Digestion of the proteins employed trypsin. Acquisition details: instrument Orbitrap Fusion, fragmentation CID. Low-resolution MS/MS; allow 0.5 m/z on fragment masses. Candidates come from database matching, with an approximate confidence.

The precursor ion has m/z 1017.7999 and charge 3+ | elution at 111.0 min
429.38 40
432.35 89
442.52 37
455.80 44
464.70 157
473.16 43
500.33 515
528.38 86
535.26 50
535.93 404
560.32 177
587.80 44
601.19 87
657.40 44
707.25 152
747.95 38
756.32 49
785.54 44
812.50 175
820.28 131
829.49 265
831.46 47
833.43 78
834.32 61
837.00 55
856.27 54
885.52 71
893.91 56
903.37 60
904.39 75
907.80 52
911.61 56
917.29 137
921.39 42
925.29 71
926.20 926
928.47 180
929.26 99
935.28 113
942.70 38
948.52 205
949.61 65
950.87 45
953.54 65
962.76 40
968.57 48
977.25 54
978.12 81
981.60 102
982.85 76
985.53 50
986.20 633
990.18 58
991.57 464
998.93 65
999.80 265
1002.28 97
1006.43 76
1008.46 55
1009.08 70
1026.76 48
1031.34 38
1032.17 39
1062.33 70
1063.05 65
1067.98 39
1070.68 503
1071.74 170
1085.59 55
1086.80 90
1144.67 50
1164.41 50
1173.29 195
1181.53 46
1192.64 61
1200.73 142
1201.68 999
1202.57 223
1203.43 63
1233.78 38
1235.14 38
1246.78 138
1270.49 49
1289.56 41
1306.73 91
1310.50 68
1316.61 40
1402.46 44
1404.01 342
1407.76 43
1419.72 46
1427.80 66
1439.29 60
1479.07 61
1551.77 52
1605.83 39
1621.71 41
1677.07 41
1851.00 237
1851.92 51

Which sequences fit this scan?
[+229.1629]-QAVEDGVAAMPEGC[+57.0215]TNDEQLM[+15.9949]QWAR
Confidence: very strong, 99%

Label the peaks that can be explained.
- b2+, 429.38
- y3+, 432.35
- a3+, 500.33
- b3+, 528.38
- b9++, 535.93
- y4+, 560.32
- b4+, 657.40
- y5+, 707.25
- b6-NH3+, 812.50
- y6+, 820.28
- b6+, 829.49
- b7-NH3+, 911.61
- y15-H2O++ or y15-NH3++, 917.29
- y15++, 926.20
- b7+, 928.47
- y7+, 948.52
- y7+ 13C, 949.61
- b8-H2O+, 981.60
- y16++, 991.57
- b8+, 999.80
- b9+, 1070.68
- b9+ 13C, 1071.74
- b20++, 1173.29
- y9+, 1192.64
- b10+, 1201.68
- b10+ 13C, 1202.57
- b21++, 1246.78
- y10-NH3+, 1289.56
- y10+, 1306.73
- b23++, 1404.01
- y11+, 1407.76
- b12+, 1427.80
- b24++, 1439.29
- y15+, 1851.00
- y15+ 13C, 1851.92

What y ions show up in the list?
y3, y4, y5, y6, y7, y9, y10, y11, y15 and y16.